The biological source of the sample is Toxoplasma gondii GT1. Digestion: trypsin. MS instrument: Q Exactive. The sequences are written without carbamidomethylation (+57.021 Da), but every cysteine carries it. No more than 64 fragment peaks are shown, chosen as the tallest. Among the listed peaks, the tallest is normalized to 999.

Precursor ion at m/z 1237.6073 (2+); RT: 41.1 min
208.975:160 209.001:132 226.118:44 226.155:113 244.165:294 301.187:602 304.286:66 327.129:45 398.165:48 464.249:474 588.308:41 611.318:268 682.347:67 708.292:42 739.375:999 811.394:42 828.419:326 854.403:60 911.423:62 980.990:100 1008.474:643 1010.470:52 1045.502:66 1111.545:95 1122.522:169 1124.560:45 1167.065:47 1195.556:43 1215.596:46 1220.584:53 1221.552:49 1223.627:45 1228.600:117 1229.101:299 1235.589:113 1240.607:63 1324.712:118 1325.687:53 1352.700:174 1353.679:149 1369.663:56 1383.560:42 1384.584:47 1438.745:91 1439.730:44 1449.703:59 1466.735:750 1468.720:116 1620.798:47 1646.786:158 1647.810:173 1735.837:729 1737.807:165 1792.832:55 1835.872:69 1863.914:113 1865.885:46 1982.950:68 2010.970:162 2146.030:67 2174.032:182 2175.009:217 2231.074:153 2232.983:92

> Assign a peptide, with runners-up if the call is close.
AALEETGRPWQLNPGDGAFYGPK
P(correct): 99%
Could also be: none found

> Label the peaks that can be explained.
- 739.375: y7
- 1466.735: b13
- 1735.837: b16
- 1008.474: y10
- 301.187: y3
- 464.249: y4
- 828.419: b8
- 1229.101: precursor-NH3²⁺
- 244.165: y2
- 611.318: y5
- 2174.032: b20
- 1352.700: b12
- 1122.522: y11
- 2010.970: b19
- 1646.786: y15
- 2231.074: b21
- 1228.600: precursor-H2O²⁺
- 226.155: y2-H2O
- 1235.589: y12
- 1863.914: b18
- 980.990: y18²⁺
- 1111.545: b10
- 1438.745: a13
- 682.347: y6
- 2146.030: a20
- 1045.502: y19²⁺
- 911.423: y9
- 854.403: y8
- 1449.703: b13-NH3
- 1792.832: b17
- 398.165: int PGDGA
- 1620.798: b15
- 327.129: int PGDG
- 811.394: b8-NH3

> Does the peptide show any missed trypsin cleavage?
None present.

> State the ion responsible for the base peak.
The peak at m/z 739.375 is y7: the last 7 residues (GAFYGPK), charge 1+.

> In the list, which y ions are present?
y2, y3, y4, y5, y6, y7, y8, y9, y10, y11, y12, y15, y18 and y19.